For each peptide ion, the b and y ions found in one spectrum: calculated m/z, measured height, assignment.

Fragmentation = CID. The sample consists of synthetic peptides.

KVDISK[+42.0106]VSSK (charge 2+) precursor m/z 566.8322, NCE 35
228.17 5 b2
234.14 4 y2
321.18 15 y3
343.20 13 b3
357.21 2 b6^2
420.25 8 y4
456.28 8 b4
502.78 1 y9^2
543.31 3 b5
590.35 9 y5
677.38 43 y6
713.42 7 b6
790.47 35 y7
812.49 17 b7
899.52 8 b8
905.49 100 y8
986.55 9 b9
1004.56 76 y9

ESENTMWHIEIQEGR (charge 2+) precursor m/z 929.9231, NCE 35
361.18 5 y3
489.24 14 y4
584.30 5 y9^2
602.33 30 y5
692.26 2 b6
700.34 7 y11^2
731.37 65 y6
757.36 28 y12^2
821.89 9 y13^2
842.87 5 b14^2
844.45 53 y7
865.40 23 y14^2
878.33 5 b7
981.51 100 y8
1015.39 21 b8
1128.48 26 b9
1167.59 70 y9
1257.52 16 b10
1298.63 16 y10
1370.60 14 b11
1399.68 2 y11
1498.66 5 b12
1627.71 7 b13

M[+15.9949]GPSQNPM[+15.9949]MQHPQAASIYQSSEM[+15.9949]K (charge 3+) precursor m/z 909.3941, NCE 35
294.15 1 y2
389.15 1 b4
510.22 1 y4
517.21 4 b5
597.25 5 y5
615.79 2 y11^2
631.25 6 b6
636.25 3 b11^2
725.31 3 y6
728.30 11 b7
748.81 2 b13^2
784.33 2 b14^2
796.87 6 y14^2
860.90 9 y15^2
863.36 3 b16^2
875.34 4 b8
888.38 100 y7
919.90 1 b17^2
926.42 5 y16^2
999.94 3 y17^2
1001.46 4 y8
1048.47 72 y18^2
1065.46 3 b19^2
1088.49 7 y9
1105.49 43 y19^2
1134.44 3 b10
1159.53 3 y10
1169.52 8 y20^2
1213.03 4 y21^2
1217.02 3 b22^2
1230.57 4 y11
1261.56 5 y22^2
1271.50 4 b11
1290.53 5 b23^2
1455.68 6 y13

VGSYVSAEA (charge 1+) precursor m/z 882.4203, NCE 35
290.13 3 y3
377.17 2 y4
407.19 12 b4
476.24 15 y5
506.26 36 b5
593.29 6 b6
639.30 7 y6
664.33 50 b7
726.33 4 y7
783.35 3 y8
793.37 100 b8

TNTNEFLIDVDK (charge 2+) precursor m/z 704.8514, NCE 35
216.10 8 b2
262.14 9 y2
317.15 3 b3
361.21 8 y3
431.19 3 b4
476.24 100 y4
560.23 10 b5
589.32 25 y5
597.31 6 y10^2
654.33 5 y11^2
820.38 5 b7
849.47 34 y7
933.47 51 b8
978.51 12 y8
1048.49 5 b9
1092.56 15 y9
1147.56 6 b10
1193.60 29 y10
1262.59 10 b11

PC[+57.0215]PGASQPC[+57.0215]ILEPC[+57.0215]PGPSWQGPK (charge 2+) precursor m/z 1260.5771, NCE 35
483.20 3 b5
570.23 1 b6
615.32 1 y5
698.29 9 b7
799.41 4 y7
856.43 1 y8
911.93 1 y16^2
953.48 22 y9
955.38 3 b9
1055.00 4 y19^2
1068.46 6 b10
1113.51 2 y10
1132.04 100 y21^2
1181.54 12 b11
1210.57 82 y11
1212.05 49 y22^2
1310.59 29 b12
1339.61 20 y12
1452.69 16 y13
1565.78 3 y14
1567.67 7 b14
1721.74 1 b16
1725.81 1 y15
1822.86 42 y16
1950.92 2 y17

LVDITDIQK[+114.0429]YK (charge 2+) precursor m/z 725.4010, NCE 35
213.16 2 b2
310.18 12 y2
328.19 36 b3
441.27 11 b4
505.27 10 y7^2
542.32 12 b5
552.31 31 y3
561.81 12 y8^2
570.82 1 b9^2
619.32 63 y9^2
652.35 4 b10^2
657.35 20 b6
668.86 46 y10^2
680.37 46 y4
770.43 15 b7
793.46 27 y5
898.49 9 b8
908.48 52 y6
1009.53 100 y7
1122.62 17 y8
1140.63 12 b9
1237.64 33 y9
1303.69 14 b10

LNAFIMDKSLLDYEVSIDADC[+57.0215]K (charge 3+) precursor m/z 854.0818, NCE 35
299.17 2 b3
307.14 6 y2
361.16 3 y6^2
404.68 5 y7^2
422.17 16 y3
446.24 8 b4
454.21 8 y8^2
467.25 3 b8^2
493.21 13 y4
510.76 6 b9^2
518.73 6 y9^2
559.32 13 b5
567.30 10 b10^2
600.27 6 y10^2
608.23 55 y5
623.85 6 b11^2
657.78 8 y11^2
681.36 21 b12^2
690.36 11 b6
714.32 15 y12^2
721.32 47 y6
762.89 37 b13^2
770.86 15 y13^2
805.39 18 b7
808.35 100 y7
814.38 23 y14^2
827.41 89 b14^2
876.95 60 b15^2
878.43 16 y15^2
907.42 65 y8
920.46 53 b16^2
933.49 8 b8
935.94 6 y16^2
977.01 16 b17^2
1001.46 11 y17^2
1020.52 15 b9
1034.52 44 b18^2
1036.46 26 y9
1058.00 15 y18^2
1070.04 40 b19^2
1127.55 31 b20^2
1131.54 13 y19^2
1133.60 11 b10
1167.06 19 y20^2
1199.52 11 y10
1207.57 24 b21^2
1224.08 6 y21^2
1246.69 10 b11
1314.55 6 y11
1361.71 8 b12
1427.64 5 y12
1524.78 5 b13
1752.89 2 b15

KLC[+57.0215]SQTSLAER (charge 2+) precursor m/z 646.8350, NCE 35
242.19 7 b2
304.16 5 y2
375.20 11 y3
402.22 6 b3
488.28 9 y4
489.25 6 b4
526.25 6 y9^2
575.31 24 y5
582.79 12 y10^2
617.31 5 b5
676.36 40 y6
718.36 3 b6
804.42 23 y7
805.39 9 b7
891.45 69 y8
918.47 8 b8
989.51 7 b9
1051.48 100 y9
1118.55 15 b10
1164.57 58 y10

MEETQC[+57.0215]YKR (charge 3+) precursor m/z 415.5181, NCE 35
175.12 3 y1
233.64 1 y3^2
261.09 14 b2
313.66 2 y4^2
377.69 3 y5^2
390.13 3 b3
428.21 8 y6^2
466.28 1 y3
491.18 2 b4
492.73 62 y7^2
535.72 6 b8^2
557.25 100 y8^2
626.31 1 y4

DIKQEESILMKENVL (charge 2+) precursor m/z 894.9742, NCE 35
357.21 2 b3
423.74 1 y7^2
472.24 2 b8^2
474.26 3 y4
480.28 1 y8^2
485.27 4 b4
528.78 2 b9^2
588.32 2 y10^2
594.30 1 b10^2
602.35 18 y5
614.31 3 b5
652.84 2 y11^2
658.35 3 b11^2
716.87 9 y12^2
722.87 6 b12^2
733.39 10 y6
743.36 7 b6
779.89 16 b13^2
780.92 22 y13^2
829.43 100 b14^2
830.39 22 b7
837.46 42 y14^2
846.48 14 y7
943.47 8 b8
959.56 6 y8
1046.59 7 y9
1056.56 8 b9
1175.63 5 y10
1187.60 10 b10
1304.68 5 y11
1315.69 5 b11
1432.74 6 y12
1444.74 2 b12

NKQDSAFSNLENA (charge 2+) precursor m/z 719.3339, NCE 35
243.15 7 b2
333.14 9 y3
371.20 4 b3
446.22 11 y4
486.23 21 b4
496.73 2 b9^2
553.27 9 b10^2
560.27 12 y5
573.26 21 b5
617.79 18 b11^2
644.30 54 b6
647.30 77 y6
662.31 25 y12^2
674.81 100 b12^2
791.37 95 b7
794.37 46 y7
865.41 21 y8
878.40 21 b8
952.44 18 y9
992.44 28 b9
1067.46 11 y10
1105.53 37 b10
1195.52 25 y11
1234.57 58 b11

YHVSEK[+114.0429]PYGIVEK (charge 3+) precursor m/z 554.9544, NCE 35
200.60 1 b3^2
244.12 2 b4^2
273.17 2 y5^2
276.16 5 y2
301.13 27 b2
308.64 1 b5^2
354.70 3 y6^2
375.22 5 y3
400.20 36 b3
403.23 70 y7^2
429.71 93 b6^2
478.24 17 b7^2
487.23 8 b4
488.31 16 y4
524.30 30 y8^2
545.33 91 y5
559.77 2 b8^2
588.28 6 b9^2
616.27 15 b5
632.33 15 y10^2
644.82 5 b10^2
681.87 30 y11^2
694.35 9 b11^2
708.39 18 y6
750.40 8 y12^2
758.88 10 b12^2
805.45 100 y7
858.41 23 b6
1047.58 1 y8